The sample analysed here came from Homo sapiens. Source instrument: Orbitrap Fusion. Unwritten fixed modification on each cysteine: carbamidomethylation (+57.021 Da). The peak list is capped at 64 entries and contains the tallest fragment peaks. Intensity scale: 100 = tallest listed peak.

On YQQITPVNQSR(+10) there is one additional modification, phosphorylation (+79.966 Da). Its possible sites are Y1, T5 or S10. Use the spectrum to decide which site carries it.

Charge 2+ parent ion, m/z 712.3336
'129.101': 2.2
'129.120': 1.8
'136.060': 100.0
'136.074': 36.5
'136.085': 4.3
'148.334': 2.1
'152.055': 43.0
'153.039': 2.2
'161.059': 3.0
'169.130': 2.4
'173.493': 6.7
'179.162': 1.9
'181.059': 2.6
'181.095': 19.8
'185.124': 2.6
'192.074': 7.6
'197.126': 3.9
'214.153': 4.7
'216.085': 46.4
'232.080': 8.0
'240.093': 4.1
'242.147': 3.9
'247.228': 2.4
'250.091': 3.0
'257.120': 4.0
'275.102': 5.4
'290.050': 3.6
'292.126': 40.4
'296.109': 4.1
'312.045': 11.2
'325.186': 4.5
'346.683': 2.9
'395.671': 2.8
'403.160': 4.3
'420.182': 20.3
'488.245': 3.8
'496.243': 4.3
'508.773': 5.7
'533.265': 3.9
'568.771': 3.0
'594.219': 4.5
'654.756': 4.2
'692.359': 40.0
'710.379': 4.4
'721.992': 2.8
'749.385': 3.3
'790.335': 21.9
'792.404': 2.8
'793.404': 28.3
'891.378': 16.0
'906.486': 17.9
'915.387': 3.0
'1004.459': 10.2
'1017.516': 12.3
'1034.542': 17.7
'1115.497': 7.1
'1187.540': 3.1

The modification is on S10: YQQITPVNQS(ph)R(+10). Ion evidence (y6 2+ at 395.671, y4 at 594.219 and y6 at 790.335) fits S10, not T5. S10, not Y1, is consistent with b2 at 292.126, b3 at 420.182 and y6 at 790.335.

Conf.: very strong
Peak annotations: immonium Y at 136.074; PV-CO internal at 169.130; y1 at 185.124; PV internal at 197.126; QI-CO internal at 214.153; QI internal at 242.147; QQ internal at 257.120; b2-NH3 at 275.102; b2 at 292.126; y6-H3PO4 2+ at 346.683; y6 2+ at 395.671; b3-NH3 at 403.160; b3 at 420.182; y4-H3PO4 at 496.243; b4 at 533.265; y4 at 594.219; y6-H3PO4 at 692.359; y6 at 790.335; y7-H3PO4 at 793.404; y7 at 891.378; y8-H3PO4 at 906.486; y8 at 1004.459; y9-H3PO4 at 1034.542; y9-NH3 at 1115.497